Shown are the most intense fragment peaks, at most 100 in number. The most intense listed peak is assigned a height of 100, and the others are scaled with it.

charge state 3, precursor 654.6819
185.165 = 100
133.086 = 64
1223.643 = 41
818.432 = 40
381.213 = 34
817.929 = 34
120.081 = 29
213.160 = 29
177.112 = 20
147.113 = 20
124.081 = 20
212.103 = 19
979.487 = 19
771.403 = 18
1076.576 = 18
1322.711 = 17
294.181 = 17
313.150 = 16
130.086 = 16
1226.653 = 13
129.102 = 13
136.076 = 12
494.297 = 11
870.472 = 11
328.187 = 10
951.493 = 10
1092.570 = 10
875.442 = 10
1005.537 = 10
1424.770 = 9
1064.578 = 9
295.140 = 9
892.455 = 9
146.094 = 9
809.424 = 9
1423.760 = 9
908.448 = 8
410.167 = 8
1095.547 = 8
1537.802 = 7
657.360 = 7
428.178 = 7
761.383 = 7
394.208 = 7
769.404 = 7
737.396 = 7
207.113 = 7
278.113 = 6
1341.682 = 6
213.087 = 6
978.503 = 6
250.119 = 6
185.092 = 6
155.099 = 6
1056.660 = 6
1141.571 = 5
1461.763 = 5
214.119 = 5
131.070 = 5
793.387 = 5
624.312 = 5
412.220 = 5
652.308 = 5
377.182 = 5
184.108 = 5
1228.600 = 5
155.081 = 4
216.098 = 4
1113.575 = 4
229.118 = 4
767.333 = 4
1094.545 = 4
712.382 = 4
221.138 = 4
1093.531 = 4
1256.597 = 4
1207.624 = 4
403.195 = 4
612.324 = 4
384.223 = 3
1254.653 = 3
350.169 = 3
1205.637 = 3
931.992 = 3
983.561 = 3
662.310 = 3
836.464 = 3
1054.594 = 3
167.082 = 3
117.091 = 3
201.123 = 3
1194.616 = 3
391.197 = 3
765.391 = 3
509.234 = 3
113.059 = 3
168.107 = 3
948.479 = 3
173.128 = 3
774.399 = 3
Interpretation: no reliable match

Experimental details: The sample derives from Homo sapiens. Sample conditions: strain: TC-71; material: extracellular vesicles from cell culture medium; health: Ewing sarcoma; medium: IMDM with 10% vesicle-depleted fetal bovine serum; time: 24 h conditioning; extract: RIPA lysate, tryptic digest. Digestion enzyme: trypsin. Instrument = Q Exactive.